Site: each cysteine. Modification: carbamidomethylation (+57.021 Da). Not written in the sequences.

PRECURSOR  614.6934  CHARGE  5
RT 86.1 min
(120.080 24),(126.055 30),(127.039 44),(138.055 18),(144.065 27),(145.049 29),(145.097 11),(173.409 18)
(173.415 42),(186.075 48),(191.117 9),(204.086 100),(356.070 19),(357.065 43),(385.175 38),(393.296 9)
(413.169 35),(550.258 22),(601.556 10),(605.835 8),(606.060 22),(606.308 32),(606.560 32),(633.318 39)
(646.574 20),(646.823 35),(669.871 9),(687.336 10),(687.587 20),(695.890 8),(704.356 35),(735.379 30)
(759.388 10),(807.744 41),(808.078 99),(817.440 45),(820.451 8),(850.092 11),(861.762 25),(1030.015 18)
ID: unidentified
Neutral mass: 3068.431 Da

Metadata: Sampled organism(s): Homo sapiens. Experimental condition: material: cells; extract: tryptic digest, VVA lectin enrichment (Tn glycopeptides). The protein sample was treated with trypsin for digestion. The instrument in this experiment was Orbitrap Fusion; ions were fragmented by HCD.